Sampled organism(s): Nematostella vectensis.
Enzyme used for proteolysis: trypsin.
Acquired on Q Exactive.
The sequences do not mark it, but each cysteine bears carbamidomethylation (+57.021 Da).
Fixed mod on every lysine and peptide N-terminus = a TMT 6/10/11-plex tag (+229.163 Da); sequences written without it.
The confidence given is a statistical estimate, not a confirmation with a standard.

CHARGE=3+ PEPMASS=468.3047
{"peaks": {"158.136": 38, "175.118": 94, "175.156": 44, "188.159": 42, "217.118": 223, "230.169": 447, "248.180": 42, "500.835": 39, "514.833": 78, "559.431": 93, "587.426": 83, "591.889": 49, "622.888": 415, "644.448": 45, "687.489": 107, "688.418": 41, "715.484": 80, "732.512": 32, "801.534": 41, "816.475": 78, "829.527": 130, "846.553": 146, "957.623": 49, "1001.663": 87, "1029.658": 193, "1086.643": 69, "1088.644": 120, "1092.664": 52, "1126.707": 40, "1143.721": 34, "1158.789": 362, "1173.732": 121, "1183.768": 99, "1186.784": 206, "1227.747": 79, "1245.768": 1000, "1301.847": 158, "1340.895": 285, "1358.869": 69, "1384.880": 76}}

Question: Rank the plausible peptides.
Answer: KGANKPT (confidence 98%)

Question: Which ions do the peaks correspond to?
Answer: y2 = 217.118 | whole tag = 230.169 | a1 = 559.431 | b1 = 587.426 | b2 = 644.448 | a3 = 687.489 | y4 = 688.418 | b3 = 715.484 | a4 = 801.534 | y6 = 816.475 | b4 = 829.527 | a5 = 1158.789 | b5 = 1186.784